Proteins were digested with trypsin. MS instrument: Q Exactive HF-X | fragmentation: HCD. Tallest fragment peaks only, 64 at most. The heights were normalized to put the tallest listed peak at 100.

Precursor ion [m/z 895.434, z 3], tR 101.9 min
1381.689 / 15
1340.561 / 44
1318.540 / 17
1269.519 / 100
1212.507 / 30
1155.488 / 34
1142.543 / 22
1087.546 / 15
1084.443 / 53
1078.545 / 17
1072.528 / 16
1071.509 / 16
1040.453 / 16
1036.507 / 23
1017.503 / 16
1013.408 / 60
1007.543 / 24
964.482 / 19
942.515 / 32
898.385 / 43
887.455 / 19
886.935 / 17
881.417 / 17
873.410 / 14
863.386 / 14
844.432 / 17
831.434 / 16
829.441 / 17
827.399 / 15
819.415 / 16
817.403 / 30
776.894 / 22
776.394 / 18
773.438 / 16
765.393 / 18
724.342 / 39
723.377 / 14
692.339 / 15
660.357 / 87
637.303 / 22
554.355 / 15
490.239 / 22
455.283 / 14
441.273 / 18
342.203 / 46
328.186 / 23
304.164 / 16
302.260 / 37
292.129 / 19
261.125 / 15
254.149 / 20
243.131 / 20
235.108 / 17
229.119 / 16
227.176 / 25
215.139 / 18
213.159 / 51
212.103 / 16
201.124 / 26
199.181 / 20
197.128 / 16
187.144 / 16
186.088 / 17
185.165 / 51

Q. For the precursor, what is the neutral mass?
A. 2683.280 Da = 3 × (m/z − 1.00728).

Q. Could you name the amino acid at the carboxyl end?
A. Residue: arginine (R).

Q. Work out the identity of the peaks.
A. y2+ 304.164, y3+ 490.239, y4+ 637.303, y5+ 724.342, y6+ 898.385, y7+ 1013.408, y8+ 1084.443, y9+ 1155.488, y10+ 1212.507, y11+ 1269.519, y12+ 1340.561, b2+ 213.159, b3+ 342.203, b4+ 455.283, b7+ 829.441, b8+ 942.515, y16-NH3++ 863.386, a2+ 185.165, internal AGG 186.088, internal LL-CO 199.181, internal NP 212.103, internal IE-CO 215.139, internal LL 227.176, internal SF 235.108, internal IE 243.131

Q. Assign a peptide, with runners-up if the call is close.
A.
- VIEINPYLLGTMAGGAADC(pam)SFWER (confidence 0.90)

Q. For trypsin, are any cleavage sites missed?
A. Missed cleavages: none.

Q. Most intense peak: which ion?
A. The ion y11+ accounts for m/z 1269.519: the last 11 residues (GGAADCSFWER), charge 1+.

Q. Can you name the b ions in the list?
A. b2, b3, b4, b7 and b8.

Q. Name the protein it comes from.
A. proteasome endopeptidase complex (Esi_0028_0142, D8LK43), residues 102 to 125.